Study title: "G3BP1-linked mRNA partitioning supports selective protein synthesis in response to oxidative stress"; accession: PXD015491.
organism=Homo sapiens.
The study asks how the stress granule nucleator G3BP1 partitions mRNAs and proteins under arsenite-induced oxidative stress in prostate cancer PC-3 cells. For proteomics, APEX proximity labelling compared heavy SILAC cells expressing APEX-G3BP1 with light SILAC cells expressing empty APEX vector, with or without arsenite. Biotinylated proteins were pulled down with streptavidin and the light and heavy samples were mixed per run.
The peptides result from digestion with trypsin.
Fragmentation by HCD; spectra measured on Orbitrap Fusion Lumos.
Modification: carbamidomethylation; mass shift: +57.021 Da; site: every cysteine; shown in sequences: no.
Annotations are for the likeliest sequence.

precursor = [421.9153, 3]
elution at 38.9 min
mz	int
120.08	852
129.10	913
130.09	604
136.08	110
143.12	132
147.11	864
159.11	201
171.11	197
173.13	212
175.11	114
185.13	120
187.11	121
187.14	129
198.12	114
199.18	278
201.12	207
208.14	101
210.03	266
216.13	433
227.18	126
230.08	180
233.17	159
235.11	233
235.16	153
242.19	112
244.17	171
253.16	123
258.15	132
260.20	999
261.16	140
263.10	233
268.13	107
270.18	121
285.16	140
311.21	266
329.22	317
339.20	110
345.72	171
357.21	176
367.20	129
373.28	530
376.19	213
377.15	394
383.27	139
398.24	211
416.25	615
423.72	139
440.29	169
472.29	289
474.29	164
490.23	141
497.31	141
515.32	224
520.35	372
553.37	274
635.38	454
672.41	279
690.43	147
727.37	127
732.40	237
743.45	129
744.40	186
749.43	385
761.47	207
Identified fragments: 147.11 = y1 +K; 260.20 = y2 +I; 373.28 = y3 +I; 187.14 = y3^2+; 520.35 = y4 +F; 635.38 = y5 +D; 749.43 = y6 +N; 216.13 = b2 +SK; 329.22 = b3 +I; 416.25 = b4 +S; 515.32 = b5 +V; 744.40 = b7 +ND; 129.10 = y1-H2O; 130.09 = y1-NH3; 242.19 = y2-H2O; 732.40 = y6-NH3; 198.12 = b2-H2O; 311.21 = b3-H2O; 398.24 = b4-H2O; 497.31 = b5-H2O; 727.37 = b7-NH3; 159.11 = internal SV-CO; 173.13 = internal IS-CO; 187.11 = internal SV; 199.18 = internal II-CO; 201.12 = internal IS; 227.18 = internal II; 230.08 = internal ND; 233.17 = internal FI-CO; 235.11 = internal DF-CO; 261.16 = internal FI; 263.10 = internal DF; 376.19 = internal DFI; 377.15 = internal NDF; 490.23 = internal NDFI; 120.08 = imm. F
Rank 1: SKISVNDFIIK
ID confidence: confident
Modified residues: none | Calculated monoisotopic mass: 1262.7234 Da | Precursor mass error: +0.5 ppm | Intensity explained: 73% | Source protein: Dihydrolipoyllysine-residue acetyltransferase component of pyruvate dehydrogenase complex, mitochondrial (DLAT, P10515) | Location: 472-482 | Residues whose order the peaks leave open: S1-K2